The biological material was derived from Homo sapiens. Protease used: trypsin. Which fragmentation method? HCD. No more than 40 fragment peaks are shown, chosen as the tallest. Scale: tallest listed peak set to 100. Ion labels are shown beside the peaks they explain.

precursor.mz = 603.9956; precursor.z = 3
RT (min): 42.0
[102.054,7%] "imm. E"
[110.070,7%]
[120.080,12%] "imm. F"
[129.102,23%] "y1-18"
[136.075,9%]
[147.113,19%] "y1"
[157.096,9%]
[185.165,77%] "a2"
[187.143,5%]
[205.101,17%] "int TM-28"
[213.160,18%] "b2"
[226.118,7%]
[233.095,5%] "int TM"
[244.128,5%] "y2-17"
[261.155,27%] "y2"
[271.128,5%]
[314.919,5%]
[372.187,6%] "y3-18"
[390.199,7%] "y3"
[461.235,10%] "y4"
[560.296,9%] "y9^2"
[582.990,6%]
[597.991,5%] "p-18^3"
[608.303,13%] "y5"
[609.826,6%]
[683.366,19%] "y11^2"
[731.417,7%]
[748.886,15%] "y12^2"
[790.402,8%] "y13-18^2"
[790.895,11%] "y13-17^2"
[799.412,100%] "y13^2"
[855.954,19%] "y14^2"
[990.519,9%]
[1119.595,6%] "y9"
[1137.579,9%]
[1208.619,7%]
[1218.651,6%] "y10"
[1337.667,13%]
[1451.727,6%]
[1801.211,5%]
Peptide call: VITMFVQRQVFAENK
Confidence: confident
Alternatives: none
Mods: none; Formula: C82H132N22O22S; Calculated mass: 1808.9607 Da; Bonds covered: 11 of 14; From protein: X-ray repair cross-complementing protein 5 (XRCC5, P13010); Protein positions: 37-51; Protein's organism: Homo sapiens; Observed mass: 1808.965 Da